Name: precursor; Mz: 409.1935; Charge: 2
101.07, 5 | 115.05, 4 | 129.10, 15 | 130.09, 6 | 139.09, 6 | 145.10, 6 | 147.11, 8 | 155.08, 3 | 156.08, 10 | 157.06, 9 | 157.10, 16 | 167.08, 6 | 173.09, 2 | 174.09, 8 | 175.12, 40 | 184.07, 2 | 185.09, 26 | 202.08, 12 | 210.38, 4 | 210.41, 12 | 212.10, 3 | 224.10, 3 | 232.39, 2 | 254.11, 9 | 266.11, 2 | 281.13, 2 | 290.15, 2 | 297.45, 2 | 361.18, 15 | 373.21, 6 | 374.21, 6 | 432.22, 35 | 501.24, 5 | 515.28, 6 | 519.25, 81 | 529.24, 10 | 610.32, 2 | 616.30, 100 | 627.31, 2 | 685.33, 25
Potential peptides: {"GGSPSAADR": 0.99}
Modifications: none; Calculated mass: 816.3726 Da; Error: -0.2 ppm; Bond coverage: 7 of 8; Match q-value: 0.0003; Protein: ATP-dependent 6-phosphofructokinase (pfkA, O34529); Protein positions: 253-261; Species: Bacillus subtilis; Precursor neutral mass: 816.372 Da
Assignments: 115.05 -> b2, 157.10 -> int SP-28, 167.08 -> int SP-18, 174.09 -> a3, 175.12 -> y1, 184.07 -> b3-18, 185.09 -> int SP, 202.08 -> b3, 281.13 -> b4-18, 290.15 -> y2, 361.18 -> y3, 432.22 -> y4, 501.24 -> y5-18, 519.25 -> y5, 616.30 -> y6, 685.33 -> y7-18

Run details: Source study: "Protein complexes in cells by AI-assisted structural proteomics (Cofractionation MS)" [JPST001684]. The biological source of the sample is Bacillus subtilis subsp. subtilis str. 168. Conditions of this sample: strain: 168. Peptides were produced with trypsin as the protease. Recorded on Q Exactive.